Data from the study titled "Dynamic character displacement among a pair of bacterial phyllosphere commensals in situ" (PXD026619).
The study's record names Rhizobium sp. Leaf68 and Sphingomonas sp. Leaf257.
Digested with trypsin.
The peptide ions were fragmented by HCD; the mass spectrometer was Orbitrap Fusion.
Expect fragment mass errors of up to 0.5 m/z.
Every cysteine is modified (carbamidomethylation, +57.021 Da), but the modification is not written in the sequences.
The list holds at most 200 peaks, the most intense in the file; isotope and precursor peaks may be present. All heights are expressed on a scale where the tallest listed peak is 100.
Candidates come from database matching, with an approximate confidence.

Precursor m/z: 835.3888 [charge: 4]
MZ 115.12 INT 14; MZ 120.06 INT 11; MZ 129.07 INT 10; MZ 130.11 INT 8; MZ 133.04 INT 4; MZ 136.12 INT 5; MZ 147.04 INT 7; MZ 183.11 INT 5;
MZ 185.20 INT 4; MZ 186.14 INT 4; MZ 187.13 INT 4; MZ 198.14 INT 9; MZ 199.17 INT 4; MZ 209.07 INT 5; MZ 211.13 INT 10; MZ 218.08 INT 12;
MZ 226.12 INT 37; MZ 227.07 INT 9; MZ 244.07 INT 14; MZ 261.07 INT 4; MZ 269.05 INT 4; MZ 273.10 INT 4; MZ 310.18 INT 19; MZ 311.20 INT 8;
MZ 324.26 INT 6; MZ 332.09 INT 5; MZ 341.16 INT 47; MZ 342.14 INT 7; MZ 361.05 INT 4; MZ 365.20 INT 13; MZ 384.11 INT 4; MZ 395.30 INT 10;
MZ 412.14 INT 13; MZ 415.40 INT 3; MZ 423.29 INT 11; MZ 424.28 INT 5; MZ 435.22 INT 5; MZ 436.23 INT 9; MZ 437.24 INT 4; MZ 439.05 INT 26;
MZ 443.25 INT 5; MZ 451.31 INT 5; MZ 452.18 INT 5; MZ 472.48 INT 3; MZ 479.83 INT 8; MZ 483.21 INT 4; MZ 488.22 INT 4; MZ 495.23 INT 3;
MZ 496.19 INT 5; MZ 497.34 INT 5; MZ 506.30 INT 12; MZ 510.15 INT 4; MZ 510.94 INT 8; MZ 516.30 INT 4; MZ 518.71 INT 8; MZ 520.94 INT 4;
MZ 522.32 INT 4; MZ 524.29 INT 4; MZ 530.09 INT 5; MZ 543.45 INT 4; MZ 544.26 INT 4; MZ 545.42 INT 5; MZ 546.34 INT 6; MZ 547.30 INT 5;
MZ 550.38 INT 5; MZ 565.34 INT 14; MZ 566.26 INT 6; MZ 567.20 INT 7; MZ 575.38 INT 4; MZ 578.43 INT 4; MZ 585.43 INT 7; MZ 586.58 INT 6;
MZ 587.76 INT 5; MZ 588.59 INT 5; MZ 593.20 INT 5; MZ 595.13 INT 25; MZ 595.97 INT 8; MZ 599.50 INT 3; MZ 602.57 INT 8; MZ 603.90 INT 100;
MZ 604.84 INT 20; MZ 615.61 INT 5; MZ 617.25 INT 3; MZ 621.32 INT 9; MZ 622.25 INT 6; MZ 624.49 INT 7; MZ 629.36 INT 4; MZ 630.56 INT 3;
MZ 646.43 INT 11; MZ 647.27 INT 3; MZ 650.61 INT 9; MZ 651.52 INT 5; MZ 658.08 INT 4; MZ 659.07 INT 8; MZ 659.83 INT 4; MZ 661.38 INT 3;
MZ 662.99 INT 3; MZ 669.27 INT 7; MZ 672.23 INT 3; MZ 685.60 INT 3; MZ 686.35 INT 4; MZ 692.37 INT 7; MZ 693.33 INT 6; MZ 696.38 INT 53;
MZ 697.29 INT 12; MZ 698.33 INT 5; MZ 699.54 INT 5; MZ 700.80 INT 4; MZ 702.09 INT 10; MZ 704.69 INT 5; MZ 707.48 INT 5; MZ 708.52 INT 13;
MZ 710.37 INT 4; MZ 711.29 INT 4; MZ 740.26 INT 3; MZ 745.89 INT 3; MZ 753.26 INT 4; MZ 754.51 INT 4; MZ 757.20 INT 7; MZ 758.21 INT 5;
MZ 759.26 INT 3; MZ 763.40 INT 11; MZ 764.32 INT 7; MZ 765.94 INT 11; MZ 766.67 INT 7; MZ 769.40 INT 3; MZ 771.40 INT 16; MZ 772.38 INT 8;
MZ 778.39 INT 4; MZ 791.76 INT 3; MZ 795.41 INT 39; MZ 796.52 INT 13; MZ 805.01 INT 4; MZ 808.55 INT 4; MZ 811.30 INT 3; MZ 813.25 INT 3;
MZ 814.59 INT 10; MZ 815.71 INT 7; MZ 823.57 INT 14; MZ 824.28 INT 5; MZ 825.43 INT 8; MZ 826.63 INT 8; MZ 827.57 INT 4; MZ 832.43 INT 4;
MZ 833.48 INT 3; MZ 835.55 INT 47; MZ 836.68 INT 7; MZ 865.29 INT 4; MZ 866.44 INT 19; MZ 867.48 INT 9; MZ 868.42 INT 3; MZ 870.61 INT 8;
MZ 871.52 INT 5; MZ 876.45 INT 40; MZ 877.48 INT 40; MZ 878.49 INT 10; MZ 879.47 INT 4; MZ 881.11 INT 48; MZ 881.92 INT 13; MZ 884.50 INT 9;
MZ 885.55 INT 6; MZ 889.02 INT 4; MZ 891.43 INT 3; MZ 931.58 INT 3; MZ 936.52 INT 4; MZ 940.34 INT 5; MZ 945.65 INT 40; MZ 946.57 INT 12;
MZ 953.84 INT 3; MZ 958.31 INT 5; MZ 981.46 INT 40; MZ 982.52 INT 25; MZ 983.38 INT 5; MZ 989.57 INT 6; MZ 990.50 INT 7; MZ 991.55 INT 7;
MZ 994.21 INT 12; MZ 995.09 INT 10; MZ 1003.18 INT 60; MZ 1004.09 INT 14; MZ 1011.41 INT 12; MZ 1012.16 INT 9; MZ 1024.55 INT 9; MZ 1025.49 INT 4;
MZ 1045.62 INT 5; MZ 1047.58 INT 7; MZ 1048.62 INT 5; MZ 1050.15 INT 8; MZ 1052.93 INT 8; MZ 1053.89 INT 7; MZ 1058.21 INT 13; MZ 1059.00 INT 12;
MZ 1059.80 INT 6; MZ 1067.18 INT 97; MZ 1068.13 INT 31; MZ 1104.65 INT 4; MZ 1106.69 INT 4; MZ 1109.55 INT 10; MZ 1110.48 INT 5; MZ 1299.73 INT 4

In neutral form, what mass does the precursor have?
3337.526 Da, where the mass equals 4 times (m/z − 1.00728).

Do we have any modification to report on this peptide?
The answer is no.

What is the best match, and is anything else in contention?
LGTDRIDLYFAHQDDEDQPQDAVMEAFAK (99%)

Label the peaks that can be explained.
603.90 y11²⁺, 1067.18 b18²⁺, 1003.18 b17²⁺, 696.38 y6, 881.11 b15²⁺, 945.65 b16²⁺, 981.46 y9, 795.41 y7, 982.52 y9 isotope, 866.44 y8, 771.40 b7, 244.07 a3, 823.57 b14²⁺, 565.34 y5, 365.20 y3, 796.52 y7 isotope, 1058.21 b18-H2O²⁺, 218.08 y2, 697.29 y6 isotope, 765.94 b13²⁺, 120.06 F immonium, 814.59 b14-H2O²⁺, 129.07 y1-H2O, 702.09 b12²⁺, 1109.55 y10, 884.50 b8, 436.23 y4, 772.38 b7 isotope, 1047.58 b9, 147.04 y1, 885.55 b8 isotope, 566.26 y5 isotope, 136.12 Y immonium, 1110.48 y10 isotope, 1048.62 b9 isotope, 437.24 y4 isotope

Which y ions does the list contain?
y1, y2, y3, y4, y5, y6, y7, y8, y9, y10 and y11.

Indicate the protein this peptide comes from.
Aldo/keto reductase (N4G62_07635, A0ABU5LPP8, Sphingomonas sanguinis), residues 118 to 146.

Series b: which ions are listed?
b7, b8, b9, b12, b13, b14, b15, b16, b17 and b18.

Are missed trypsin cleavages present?
The enzyme failed to cut after R5, giving a count of 1.